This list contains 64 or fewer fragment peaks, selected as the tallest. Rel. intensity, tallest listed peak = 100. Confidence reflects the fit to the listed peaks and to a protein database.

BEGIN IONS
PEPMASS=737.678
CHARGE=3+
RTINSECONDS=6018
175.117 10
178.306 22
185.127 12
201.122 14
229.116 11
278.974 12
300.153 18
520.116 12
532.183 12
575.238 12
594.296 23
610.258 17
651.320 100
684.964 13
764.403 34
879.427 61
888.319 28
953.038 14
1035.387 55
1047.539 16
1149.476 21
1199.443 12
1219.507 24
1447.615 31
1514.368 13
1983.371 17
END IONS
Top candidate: TPDGTEN(+0.98)GDFLALDLGGTNFR - 0.75
What each peak is: y1 = 175.117, int LA = 185.127, int LD-CO = 201.122, int LD = 229.116, int ALD = 300.153, y5 = 594.296, y6 = 651.320, y7 = 764.403, y8 = 879.427, b9 = 888.319, b10 = 1035.387, b12 = 1219.507, b14 = 1447.615

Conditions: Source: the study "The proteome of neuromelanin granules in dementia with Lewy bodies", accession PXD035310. The sample was taken from Homo sapiens. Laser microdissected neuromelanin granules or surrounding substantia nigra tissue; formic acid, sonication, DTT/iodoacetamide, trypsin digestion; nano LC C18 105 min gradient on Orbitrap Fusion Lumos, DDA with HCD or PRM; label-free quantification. Protease: trypsin. Acquired on Orbitrap Fusion Lumos with HCD.